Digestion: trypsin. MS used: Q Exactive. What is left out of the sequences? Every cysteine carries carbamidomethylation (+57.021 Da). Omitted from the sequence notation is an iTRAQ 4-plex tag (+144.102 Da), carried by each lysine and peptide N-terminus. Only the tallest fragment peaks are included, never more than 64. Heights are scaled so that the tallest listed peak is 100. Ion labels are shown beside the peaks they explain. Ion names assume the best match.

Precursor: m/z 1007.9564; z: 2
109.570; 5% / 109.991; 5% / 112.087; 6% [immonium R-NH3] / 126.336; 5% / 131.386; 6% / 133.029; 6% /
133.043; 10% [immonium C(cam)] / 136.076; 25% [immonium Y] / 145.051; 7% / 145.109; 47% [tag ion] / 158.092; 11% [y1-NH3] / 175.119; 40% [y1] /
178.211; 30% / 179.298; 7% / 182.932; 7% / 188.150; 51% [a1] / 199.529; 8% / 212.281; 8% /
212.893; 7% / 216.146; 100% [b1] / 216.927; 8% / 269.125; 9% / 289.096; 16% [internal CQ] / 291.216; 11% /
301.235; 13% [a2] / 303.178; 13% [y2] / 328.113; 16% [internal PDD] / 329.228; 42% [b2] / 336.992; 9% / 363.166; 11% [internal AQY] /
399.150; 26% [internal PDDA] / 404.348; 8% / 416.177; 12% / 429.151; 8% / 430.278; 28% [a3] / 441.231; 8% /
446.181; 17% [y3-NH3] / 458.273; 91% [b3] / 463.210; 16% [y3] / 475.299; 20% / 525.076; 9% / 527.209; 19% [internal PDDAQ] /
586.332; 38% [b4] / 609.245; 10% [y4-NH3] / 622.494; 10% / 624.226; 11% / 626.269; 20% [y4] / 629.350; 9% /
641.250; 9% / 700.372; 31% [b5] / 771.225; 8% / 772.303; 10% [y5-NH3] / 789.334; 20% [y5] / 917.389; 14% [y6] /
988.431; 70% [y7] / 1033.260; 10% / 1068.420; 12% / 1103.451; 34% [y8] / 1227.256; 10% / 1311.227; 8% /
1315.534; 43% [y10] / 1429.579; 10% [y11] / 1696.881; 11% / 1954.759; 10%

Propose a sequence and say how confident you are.
ALEQNPDDAQYYCQR
Assignment confidence: almost certain, 99%

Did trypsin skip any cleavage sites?
No missed cleavages.

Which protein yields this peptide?
Protein SGT1 homolog (Sugt1, Q9CX34), residues 37 to 51.

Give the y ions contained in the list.
y1, y2, y3, y4, y5, y6, y7, y8, y10 and y11.